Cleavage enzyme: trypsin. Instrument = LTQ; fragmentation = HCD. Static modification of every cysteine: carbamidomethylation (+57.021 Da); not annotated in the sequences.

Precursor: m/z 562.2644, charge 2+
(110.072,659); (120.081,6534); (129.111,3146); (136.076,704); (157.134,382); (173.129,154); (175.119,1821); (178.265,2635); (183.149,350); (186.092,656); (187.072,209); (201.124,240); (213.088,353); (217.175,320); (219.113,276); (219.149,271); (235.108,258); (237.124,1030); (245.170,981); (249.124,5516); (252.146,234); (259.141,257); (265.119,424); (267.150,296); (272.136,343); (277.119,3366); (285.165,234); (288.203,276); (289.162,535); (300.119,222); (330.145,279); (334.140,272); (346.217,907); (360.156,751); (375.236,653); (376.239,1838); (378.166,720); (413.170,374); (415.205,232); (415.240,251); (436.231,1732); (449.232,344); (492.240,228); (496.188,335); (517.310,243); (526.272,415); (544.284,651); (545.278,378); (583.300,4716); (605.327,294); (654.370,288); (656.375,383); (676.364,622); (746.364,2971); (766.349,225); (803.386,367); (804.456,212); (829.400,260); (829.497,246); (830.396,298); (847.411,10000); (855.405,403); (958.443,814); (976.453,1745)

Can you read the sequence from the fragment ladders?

Given a precursor m/z of 562.2644 and a charge of 2+, the neutral mass equals 1122.514 Da.

y series from the C-terminal end, starting value H2O + H+ (19.018):
y1 175.119: +156.101 = R
y2 289.162: +114.043 = N
y3 436.231: +147.069 = F
y4 583.300: +147.069 = F
y5 746.364: +163.064 = Y
y6 847.411: +101.047 = T
y7 976.453: +129.042 = E
From: last y ion; to: whole peptide (MH+); difference: 147.07 = F

b ladder, read from the N-terminal end, beginning with a proton (1.007):
b2 277.119: +276.112 = perhaps E + F (order unknown)
b3 378.166: +101.047 = T

The peptide comes out as FETYFFNR, calculated mass 1122.513 Da.

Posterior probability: 99%
Ions assigned: imm F 120.081, imm Y 136.076, y1 175.119, TY-CO internal 237.124, a2 249.124, TY internal 265.119, y2-NH3 272.136, b2 277.119, y2 289.162, b3-H2O 360.156, b3 378.166, y6-H2O(2+) 415.205, y3 436.231, y4 583.300, y5 746.364, y6-H2O 829.400, y6 847.411, y7-H2O 958.443, y7 976.453